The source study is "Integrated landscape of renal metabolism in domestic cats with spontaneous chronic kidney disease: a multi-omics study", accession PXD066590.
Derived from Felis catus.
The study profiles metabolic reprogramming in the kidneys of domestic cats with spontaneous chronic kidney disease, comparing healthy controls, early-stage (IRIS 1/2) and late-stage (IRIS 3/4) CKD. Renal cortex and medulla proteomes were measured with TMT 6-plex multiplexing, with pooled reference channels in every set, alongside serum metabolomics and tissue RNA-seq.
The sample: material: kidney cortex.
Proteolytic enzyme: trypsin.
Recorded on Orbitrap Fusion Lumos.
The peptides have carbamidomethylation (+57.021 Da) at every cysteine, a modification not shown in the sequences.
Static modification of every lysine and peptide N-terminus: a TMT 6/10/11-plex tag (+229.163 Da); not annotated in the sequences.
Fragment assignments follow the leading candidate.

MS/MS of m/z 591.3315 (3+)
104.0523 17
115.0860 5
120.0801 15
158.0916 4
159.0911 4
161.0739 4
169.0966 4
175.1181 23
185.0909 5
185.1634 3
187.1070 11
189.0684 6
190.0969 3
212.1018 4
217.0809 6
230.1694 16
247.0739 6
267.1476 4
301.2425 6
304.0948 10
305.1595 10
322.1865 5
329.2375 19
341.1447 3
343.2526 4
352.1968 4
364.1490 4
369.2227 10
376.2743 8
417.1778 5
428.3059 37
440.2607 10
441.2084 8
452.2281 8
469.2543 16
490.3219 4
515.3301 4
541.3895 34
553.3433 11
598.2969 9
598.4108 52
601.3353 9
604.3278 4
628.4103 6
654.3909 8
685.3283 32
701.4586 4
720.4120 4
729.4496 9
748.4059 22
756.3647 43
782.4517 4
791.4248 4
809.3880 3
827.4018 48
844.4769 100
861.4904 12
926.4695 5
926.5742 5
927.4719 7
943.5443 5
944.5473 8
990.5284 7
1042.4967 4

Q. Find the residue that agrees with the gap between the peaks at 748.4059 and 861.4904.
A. gap=113.0845; residue=leucine or isoleucine (L/I); residue mass=113.0841

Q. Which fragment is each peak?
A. 120.0801: imm. F, 158.0916: y1-NH3, 175.1181: y1, 230.1694: cleaved tag, 343.2526: b1, 352.1968: y3-NH3, 369.2227: y3, 440.2607: y4, 553.3433: y5, 601.3353: b3, 654.3909: y6, 720.4120: a4, 748.4059: b4, 782.4517: y7, 861.4904: b5, 990.5284: b6

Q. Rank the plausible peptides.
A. IEEFLEQTLAPPR
Estimated confidence: firm, 99%

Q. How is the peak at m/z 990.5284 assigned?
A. Identity of m/z 990.5284: b6 - the first 6 residues (IEEFLE), charge 1+.